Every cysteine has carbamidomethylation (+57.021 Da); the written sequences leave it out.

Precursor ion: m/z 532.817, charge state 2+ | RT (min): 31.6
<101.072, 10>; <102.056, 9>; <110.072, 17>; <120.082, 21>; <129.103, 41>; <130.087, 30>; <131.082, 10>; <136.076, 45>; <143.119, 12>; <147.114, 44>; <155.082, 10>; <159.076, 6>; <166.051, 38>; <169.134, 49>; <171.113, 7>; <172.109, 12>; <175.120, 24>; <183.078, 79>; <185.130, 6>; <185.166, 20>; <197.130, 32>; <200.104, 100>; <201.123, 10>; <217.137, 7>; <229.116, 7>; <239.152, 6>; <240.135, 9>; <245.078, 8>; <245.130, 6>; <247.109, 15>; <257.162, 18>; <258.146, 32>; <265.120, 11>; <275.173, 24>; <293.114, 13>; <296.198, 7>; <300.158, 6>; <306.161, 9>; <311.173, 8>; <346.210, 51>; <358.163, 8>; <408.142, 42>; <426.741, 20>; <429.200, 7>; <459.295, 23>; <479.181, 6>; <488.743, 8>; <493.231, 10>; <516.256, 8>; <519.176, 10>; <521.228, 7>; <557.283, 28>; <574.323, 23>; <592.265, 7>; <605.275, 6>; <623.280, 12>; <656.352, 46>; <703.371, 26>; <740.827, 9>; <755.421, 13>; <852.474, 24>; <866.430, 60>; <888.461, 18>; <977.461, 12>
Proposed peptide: LVPVVTSGHR [strong]
Mods: none; Calculated monoisotopic mass: 1063.6138 Da; Matched intensity: 15%; Cleavages seen: 5 of 9; From protein: 3-isopropylmalate dehydratase (LEU1, A0A1D8PRP8); Protein positions: 678-687; Species: Candida albicans
Fragment assignments:
175.120 y1
557.283 y5
656.352 y6
755.421 y7
852.474 y8
426.741 y8^2
185.166 a2
110.072 immonium H
Apparently also in the isolation window: AQYEDIAQK (2+), giving y1 147.114, b2 200.104, y2 275.173, y3 346.210, y4 459.295, y5 574.323, y6 703.371, y7 866.430

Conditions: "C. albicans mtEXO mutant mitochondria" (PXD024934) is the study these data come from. organism=Candida albicans. Sample details: material: isolated mitochondria; extract: FASP trypsin digest. Digestion of the proteins employed trypsin. Fragmentation was carried out by HCD, with LTQ Orbitrap Elite as the instrument.